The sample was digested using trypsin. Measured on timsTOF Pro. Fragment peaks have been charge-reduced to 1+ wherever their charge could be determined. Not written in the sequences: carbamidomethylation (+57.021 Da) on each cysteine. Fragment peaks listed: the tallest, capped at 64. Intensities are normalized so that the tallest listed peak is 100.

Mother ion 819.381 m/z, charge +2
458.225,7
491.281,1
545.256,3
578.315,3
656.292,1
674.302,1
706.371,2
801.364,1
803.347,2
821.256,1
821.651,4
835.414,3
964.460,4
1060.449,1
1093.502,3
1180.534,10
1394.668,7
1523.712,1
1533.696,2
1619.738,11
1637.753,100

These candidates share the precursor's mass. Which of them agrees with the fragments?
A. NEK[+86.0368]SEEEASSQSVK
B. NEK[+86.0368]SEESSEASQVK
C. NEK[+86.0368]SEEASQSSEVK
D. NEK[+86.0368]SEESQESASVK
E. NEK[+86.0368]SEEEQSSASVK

Answer: E

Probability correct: 0.90
Peak assignments: 1637.753 is parent; 1180.534 is y11; 458.225 is b3; 1394.668 is y12; 964.460 is y9; 1093.502 is y10; 835.414 is y8; 578.315 is y6; 545.256 is b4; 803.347 is b6; 706.371 is y7; 1523.712 is y13; 656.292 is b5-H2O; 491.281 is y5; 1060.449 is b8; 674.302 is b5